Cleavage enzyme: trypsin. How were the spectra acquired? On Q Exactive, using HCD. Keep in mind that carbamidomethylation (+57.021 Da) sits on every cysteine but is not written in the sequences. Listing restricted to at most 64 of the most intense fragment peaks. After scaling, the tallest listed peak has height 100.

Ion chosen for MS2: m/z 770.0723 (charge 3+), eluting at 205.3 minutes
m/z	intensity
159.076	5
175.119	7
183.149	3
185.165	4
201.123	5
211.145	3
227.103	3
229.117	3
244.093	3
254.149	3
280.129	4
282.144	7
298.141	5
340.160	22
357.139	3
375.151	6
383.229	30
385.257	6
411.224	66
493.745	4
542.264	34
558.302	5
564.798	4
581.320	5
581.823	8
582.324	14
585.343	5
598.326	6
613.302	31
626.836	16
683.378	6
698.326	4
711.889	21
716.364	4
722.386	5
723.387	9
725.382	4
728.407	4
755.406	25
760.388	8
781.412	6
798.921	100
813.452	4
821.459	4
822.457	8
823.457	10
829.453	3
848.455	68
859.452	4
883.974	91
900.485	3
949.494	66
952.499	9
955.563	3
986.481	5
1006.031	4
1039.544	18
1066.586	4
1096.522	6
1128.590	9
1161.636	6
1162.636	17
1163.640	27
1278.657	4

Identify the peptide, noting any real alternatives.
[Gln->pyro-Glu]-QSVIMAVSSGLGRPEVEAELPR, 99%

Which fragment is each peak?
175.119 (y1); 385.257 (y3); 813.452 (y7); 1039.544 (y9); 598.326 (y10^2); 626.836 (y11^2); 683.378 (y12^2); 711.889 (y13^2); 755.406 (y14^2); 798.921 (y15^2); 848.455 (y16^2); 883.974 (y17^2); 949.494 (y18^2); 1006.031 (y19^2); 298.141 (b3); 411.224 (b4); 542.264 (b5); 613.302 (b6); 280.129 (b3-18); 383.229 (a4); 183.149 (internal LP-28); 201.123 (internal EV-28); 211.145 (internal LP); 227.103 (internal PE); 229.117 (internal EV)